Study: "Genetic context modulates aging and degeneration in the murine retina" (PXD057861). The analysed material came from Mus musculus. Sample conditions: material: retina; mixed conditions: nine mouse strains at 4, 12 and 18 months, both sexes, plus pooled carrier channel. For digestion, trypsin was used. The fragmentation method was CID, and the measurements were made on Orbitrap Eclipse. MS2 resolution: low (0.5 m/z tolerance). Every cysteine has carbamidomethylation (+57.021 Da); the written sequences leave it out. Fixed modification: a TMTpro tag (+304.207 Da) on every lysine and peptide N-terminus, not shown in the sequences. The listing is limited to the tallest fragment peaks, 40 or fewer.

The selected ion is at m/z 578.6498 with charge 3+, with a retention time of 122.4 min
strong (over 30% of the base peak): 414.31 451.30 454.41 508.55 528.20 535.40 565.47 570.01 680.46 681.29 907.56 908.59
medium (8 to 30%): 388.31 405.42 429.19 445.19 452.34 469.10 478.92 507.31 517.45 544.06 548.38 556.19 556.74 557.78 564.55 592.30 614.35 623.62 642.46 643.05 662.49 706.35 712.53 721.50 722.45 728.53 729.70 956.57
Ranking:
1. WVMWFGDGK [99%]
Modifications: only the fixed ones; Elemental formula: C71[13C]14H122N14[15N]4O18S; Error: +1.1 ppm; Share of listed intensity explained: 58%; Bond coverage: 6 of 8; Protein: DNA (cytosine-5)-methyltransferase 3A (Dnmt3a, O88508); Residues whose order the peaks leave open: W1-M3
Ions assigned:
- y(1) +K, 451.30
- y(2) +G, 508.55
- y(3) +D, 623.62
- y(4) +G, 680.46
- y(5)++ +F, 414.31
- y(6)++ +W, 507.31
- b(3) +WVM, 721.50
- b(4) +W, 907.56
- b(4)++, 454.41
- b(5)++ +F, 528.20
- b(6)++ +G, 556.74
- b(8)++ +DG, 642.46
- y(1) iso1, 452.34
- y(4) iso1, 681.29
- b(3) iso1, 722.45
- b(4) iso1, 908.59